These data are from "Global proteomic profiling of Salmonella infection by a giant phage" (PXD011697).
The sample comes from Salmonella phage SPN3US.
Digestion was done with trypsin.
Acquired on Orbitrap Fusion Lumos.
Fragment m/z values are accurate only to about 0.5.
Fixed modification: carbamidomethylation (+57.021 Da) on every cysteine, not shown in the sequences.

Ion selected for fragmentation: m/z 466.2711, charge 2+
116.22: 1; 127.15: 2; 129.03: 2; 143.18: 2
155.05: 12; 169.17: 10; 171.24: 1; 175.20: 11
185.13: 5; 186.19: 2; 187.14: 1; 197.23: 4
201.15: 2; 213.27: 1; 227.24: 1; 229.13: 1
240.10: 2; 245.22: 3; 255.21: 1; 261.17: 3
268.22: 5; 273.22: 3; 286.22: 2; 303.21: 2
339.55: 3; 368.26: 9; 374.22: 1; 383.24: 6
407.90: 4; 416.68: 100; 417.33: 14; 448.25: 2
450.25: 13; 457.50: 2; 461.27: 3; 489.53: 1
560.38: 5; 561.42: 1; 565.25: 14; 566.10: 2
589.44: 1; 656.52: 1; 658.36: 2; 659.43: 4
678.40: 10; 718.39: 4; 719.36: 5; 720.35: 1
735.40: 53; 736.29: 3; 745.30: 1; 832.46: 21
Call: VPGLDFKR, 0.99
PTMs: none; Elemental formula: C43H70N12O11; Error: -1.1 ppm; Bond coverage: 7 of 7; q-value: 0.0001
Interpreted peaks:
116.22: 1 = unassigned; 127.15: 2 = unassigned; 129.03: 2 = unassigned; 143.18: 2 = unassigned
155.05: 12 = unassigned; 169.17: 10 = a2; 171.24: 1 = unassigned; 175.20: 11 = y1
185.13: 5 = unassigned; 186.19: 2 = unassigned; 187.14: 1 = unassigned; 197.23: 4 = b2
201.15: 2 = unassigned; 213.27: 1 = unassigned; 227.24: 1 = unassigned; 229.13: 1 = unassigned
240.10: 2 = unassigned; 245.22: 3 = unassigned; 255.21: 1 = unassigned; 261.17: 3 = unassigned
268.22: 5 = unassigned; 273.22: 3 = unassigned; 286.22: 2 = unassigned; 303.21: 2 = y2
339.55: 3 = unassigned; 368.26: 9 = y6++; 374.22: 1 = unassigned; 383.24: 6 = unassigned
407.90: 4 = unassigned; 416.68: 100 = y7++; 417.33: 14 = unassigned; 448.25: 2 = unassigned
450.25: 13 = y3; 457.50: 2 = unassigned; 461.27: 3 = unassigned; 489.53: 1 = unassigned
560.38: 5 = unassigned; 561.42: 1 = unassigned; 565.25: 14 = y4; 566.10: 2 = y4 13C
589.44: 1 = unassigned; 656.52: 1 = unassigned; 658.36: 2 = unassigned; 659.43: 4 = unassigned
678.40: 10 = y5; 718.39: 4 = y6-NH3; 719.36: 5 = unassigned; 720.35: 1 = unassigned
735.40: 53 = y6; 736.29: 3 = y6 13C; 745.30: 1 = unassigned; 832.46: 21 = y7